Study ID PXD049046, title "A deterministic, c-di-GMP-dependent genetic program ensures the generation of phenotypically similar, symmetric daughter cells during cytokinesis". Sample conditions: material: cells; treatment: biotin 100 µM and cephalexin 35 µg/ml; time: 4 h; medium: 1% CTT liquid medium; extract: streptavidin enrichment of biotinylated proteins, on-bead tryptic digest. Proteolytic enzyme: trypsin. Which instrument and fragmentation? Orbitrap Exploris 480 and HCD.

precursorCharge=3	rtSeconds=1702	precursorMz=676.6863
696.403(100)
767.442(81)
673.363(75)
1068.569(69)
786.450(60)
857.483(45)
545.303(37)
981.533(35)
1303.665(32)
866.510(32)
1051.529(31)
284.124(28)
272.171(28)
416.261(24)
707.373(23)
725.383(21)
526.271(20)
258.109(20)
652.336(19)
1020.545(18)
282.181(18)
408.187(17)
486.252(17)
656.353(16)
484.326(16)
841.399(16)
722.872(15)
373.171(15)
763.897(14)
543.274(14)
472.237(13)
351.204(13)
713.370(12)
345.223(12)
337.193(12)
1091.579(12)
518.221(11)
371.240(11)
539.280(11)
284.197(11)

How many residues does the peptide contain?
The peptide has 19 residues.

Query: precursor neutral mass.
2027.037 Da, from (m/z − 1.00728) × 3.

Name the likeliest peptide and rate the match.
  EQPALSVPDAYAIQEAGIR	99%

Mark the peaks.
{"b2": 258.109, "int. PAL": 282.181, "int. PDA": 284.124, "y3": 345.223, "b4-H2O": 408.187, "y4": 416.261, "int. PDAYA": 518.221, "b5": 539.280, "y5": 545.303, "y12²⁺": 652.336, "y6": 673.363, "b7-H2O": 707.373, "b7": 725.383, "y7": 786.450, "y8": 857.483, "y9": 1020.545, "y10": 1091.579, "y12": 1303.665}
Likely co-fragmented peptide: LGISDVAPDLVPR, charge 2, m/z 676.38; its peaks: y2 272.171, b3 284.197, y3 371.240, y4 484.326, b5 486.252, y6 696.403, y7 767.442, y8 866.510, y9 981.533, y10 1068.569